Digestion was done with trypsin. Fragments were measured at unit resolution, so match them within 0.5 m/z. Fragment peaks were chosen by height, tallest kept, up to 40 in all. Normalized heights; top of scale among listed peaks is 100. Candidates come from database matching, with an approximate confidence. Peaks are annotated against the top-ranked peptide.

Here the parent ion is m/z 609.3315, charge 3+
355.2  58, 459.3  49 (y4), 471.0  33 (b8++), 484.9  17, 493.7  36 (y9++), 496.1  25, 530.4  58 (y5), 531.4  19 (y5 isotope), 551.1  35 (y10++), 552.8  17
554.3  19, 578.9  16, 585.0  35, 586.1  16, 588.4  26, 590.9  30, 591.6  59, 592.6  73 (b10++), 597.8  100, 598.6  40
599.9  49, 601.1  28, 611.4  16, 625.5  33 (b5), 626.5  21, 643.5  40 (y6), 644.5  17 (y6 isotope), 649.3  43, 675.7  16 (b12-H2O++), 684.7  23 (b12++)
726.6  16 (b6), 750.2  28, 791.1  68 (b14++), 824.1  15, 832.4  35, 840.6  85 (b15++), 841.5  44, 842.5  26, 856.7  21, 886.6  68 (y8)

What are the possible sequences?
HNFLLTDVNELANVVK
How sure: 0.99

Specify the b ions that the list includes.
b5, b6, b8, b10, b12, b14 and b15.

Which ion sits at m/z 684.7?
m/z: 684.7 | Ion: b12++ | Description: the first 12 residues (HNFLLTDVNELA), charge 2+